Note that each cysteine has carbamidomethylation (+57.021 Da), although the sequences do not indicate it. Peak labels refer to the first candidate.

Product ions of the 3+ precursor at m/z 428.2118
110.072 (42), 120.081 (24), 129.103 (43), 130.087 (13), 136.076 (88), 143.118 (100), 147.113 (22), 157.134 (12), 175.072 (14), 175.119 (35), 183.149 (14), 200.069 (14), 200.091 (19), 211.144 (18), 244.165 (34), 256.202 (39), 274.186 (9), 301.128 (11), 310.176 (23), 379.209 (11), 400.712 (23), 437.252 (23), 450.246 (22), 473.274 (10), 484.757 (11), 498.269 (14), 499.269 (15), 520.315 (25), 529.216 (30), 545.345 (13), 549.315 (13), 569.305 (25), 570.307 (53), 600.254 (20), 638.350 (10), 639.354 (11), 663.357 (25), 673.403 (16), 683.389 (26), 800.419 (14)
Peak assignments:
136.076 imm(Y)
129.103 y1-H2O
110.072 imm(H)
529.216 b4
520.315 y4
310.176 y2
147.113 y1
600.254 b5
130.087 y1-NH3
301.128 b2
Best candidate: HYNNAYPLYK [99%]
PTMs: none
Monoisotopic mass: 1281.6142 Da
Precursor mass error: -0.5 ppm
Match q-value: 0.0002
Measured neutral mass: 1281.614 Da
Looks chimeric with: DSNPAHNVAGFR, charge 3, m/z 428.87; its peaks: y1 175.119, y3 379.209, y4 450.246, y5 549.315, y6 663.357, y7 800.419

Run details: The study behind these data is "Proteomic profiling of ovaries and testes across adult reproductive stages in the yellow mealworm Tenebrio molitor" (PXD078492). Biological source: Tenebrio molitor. The study profiles the proteomes of adult yellow mealworm gonads to follow reproductive ageing. Ovaries and testes were taken from one eclosion cohort at 1, 20 and 50 days after eclosion: newly emerged adults, peak oviposition and post-peak. The sample: material: ovary; time: 1 days post-eclosion. The protein sample was treated with trypsin for digestion. The mass spectrometer used was Q Exactive HF, with HCD as the fragmentation method.